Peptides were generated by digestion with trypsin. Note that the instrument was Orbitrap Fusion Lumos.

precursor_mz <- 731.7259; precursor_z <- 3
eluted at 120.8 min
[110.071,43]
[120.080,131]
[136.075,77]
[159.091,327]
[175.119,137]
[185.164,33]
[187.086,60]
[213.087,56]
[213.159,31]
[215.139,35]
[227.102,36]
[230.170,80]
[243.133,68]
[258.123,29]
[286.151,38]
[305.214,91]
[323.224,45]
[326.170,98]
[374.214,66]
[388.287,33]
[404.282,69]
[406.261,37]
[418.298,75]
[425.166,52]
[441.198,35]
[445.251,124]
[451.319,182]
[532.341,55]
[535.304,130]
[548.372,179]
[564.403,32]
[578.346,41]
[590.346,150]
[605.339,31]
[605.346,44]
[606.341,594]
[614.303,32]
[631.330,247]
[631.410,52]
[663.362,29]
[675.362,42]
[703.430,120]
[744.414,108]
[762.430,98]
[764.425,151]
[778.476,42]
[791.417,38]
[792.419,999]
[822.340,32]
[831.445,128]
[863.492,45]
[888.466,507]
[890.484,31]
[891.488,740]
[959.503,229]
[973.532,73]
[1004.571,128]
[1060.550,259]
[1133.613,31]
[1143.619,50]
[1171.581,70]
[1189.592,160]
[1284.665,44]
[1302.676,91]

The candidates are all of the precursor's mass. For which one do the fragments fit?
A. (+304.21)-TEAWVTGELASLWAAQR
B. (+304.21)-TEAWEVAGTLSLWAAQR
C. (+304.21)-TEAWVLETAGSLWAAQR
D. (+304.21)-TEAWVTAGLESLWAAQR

C
The matched b and y ions number 12 for A, 10 for B, 18 for C and 12 for D.

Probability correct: 99%
Labelled peaks:
175.119,y1
374.214,y3
445.251,y4
631.330,y5
744.414,y6
831.445,y7
888.466,y8
959.503,y9
1060.550,y10
1189.592,y11
1302.676,y12
406.261,b1
535.304,b2
606.341,b3
792.419,b4
891.488,b5
1004.571,b6
1133.613,b7
286.151,y2-NH3
614.303,y5-NH3
1171.581,y11-H2O
1284.665,y12-H2O
578.346,a3
764.425,a4
863.492,a5
185.164,int VL-CO
213.159,int VL
215.139,int LE-CO
243.133,int LE
258.123,int AW
159.091,imm W
305.214,cleaved tag